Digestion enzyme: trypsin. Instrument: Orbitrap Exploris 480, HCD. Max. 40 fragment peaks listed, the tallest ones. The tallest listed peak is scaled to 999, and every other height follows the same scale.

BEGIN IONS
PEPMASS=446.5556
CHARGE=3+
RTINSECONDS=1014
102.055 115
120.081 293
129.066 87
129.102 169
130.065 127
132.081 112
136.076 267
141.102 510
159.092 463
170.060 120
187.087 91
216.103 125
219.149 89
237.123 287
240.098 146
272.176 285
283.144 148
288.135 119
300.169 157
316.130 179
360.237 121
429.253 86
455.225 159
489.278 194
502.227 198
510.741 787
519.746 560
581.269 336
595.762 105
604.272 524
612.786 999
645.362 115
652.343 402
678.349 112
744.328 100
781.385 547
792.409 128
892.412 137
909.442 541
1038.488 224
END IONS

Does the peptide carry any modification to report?
No modifications to list.

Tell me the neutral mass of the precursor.
1336.645 Da [(m/z − 1.00728) × 3].

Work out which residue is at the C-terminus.
K = lysine.

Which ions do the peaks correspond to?
* 360.24 = y3
* 489.28 = y4
* 652.34 = y5
* 781.39 = y6
* 909.44 = y7
* 455.23 = y7++
* 1038.49 = y8
* 519.75 = y8++
* 612.79 = y9++
* 300.17 = b2
* 129.10 = y1-H2O
* 892.41 = y7-NH3
* 510.74 = y8-H2O++
* 604.27 = y9-NH3++
* 272.18 = a2
* 288.14 = WE-CO internal
* 316.13 = WE internal
* 102.06 = Imm-E
* 136.08 = Imm-Y
* 159.09 = Imm-W

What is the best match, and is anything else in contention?
IWEQEYERGK
Probability: 99%
Runners-up: none

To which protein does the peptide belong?
DNA gyrase subunit B (gyrB, F0RGC0, Cellulophaga lytica), residues 144 to 153.

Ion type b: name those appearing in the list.
b2.

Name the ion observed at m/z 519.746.
m/z 519.746, ion y8++, the last 8 residues (EQEYERGK), charge 2+.

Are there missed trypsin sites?
The missed-cleavage count is 1, with no cut after R8.